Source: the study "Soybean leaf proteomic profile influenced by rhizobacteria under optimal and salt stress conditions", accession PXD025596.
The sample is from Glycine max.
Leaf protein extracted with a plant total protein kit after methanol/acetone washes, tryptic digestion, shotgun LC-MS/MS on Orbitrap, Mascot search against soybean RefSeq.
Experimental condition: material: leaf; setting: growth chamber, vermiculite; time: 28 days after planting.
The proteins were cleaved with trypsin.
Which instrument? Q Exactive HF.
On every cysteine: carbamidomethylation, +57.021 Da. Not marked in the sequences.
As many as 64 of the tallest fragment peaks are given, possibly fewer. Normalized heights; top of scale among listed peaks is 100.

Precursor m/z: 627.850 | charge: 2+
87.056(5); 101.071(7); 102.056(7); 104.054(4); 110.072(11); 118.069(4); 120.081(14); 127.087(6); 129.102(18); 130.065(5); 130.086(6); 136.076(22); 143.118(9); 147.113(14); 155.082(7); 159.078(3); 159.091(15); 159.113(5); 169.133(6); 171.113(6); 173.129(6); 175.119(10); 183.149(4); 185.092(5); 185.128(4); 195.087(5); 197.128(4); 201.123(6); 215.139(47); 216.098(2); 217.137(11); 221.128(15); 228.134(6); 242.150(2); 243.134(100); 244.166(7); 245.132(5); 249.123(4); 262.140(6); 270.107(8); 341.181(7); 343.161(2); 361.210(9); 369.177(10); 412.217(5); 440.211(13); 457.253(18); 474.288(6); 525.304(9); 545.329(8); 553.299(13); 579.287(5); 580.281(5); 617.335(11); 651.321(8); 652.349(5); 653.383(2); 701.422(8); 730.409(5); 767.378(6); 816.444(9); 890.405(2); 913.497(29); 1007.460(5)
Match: LEVPDGVAIVDK 99%
Chemical formula: C56H95N13O19
Monoisotopic mass: 1253.6867 Da
Matched intensity: 58%
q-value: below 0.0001
Protein match: UTP--glucose-1-phosphate uridylyltransferase (LOC100790112, I1MBR7)
Location: 450-461
Protein's organism: Glycine max
Order not fixed by the main ion series: L1-E2, G6-V7
Labelled peaks: 147.113 (y1+); 262.140 (y2+); 361.210 (y3+); 474.288 (y4+); 545.329 (y5+); 701.422 (y7+); 816.444 (y8+); 913.497 (y9+); 457.253 (y9++); 243.134 (b2+); 129.102 (y1-H2O+); 130.086 (y1-NH3+); 215.139 (a2+); 143.118 (VA-CO internal); 169.133 (VP-CO internal); 171.113 (VA internal); 185.128 (AI internal); 197.128 (VP internal); 228.134 (GVA internal); 270.107 (PDG internal); 343.161 (DGVA internal); 369.177 (VPDG internal); 440.211 (PDGVA internal); 553.299 (PDGVAI internal); 102.056 (immonium E)